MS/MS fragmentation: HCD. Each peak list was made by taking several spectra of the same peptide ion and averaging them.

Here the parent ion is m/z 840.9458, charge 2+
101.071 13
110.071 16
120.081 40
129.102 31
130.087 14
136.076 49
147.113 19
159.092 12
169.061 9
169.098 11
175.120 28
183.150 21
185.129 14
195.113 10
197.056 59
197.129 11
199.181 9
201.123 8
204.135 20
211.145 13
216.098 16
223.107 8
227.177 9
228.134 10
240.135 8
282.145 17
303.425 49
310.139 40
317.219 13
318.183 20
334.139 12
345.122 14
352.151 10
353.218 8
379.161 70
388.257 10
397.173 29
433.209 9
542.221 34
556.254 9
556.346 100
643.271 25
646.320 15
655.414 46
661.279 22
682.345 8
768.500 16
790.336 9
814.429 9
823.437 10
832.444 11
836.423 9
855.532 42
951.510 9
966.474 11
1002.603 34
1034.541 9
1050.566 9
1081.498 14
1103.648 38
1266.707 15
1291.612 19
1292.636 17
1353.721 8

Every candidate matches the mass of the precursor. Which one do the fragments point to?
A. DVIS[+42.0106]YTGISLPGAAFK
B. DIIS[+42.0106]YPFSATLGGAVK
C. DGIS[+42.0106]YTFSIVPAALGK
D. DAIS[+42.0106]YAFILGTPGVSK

Which one? C, DGIS[+42.0106]YTFSIVPAALGK. Matched b and y fragment ions: 2 for A, 2 for B, 11 for C and 2 for D.

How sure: confident
Peak identities: 556.346 y6; 136.076 imm. Y; 655.414 y7; 855.532 y9; 120.081 imm. F; 1103.648 y11; 1002.603 y10; 129.102 y1-H2O; 397.173 b4-H2O; 661.279 b6-H2O; 204.135 y2; 147.113 y1; 768.500 y8; 1266.707 y12; 130.087 y1-NH3; 317.219 y3; 388.257 y4; 240.135 int PAA; 353.218 int PAAL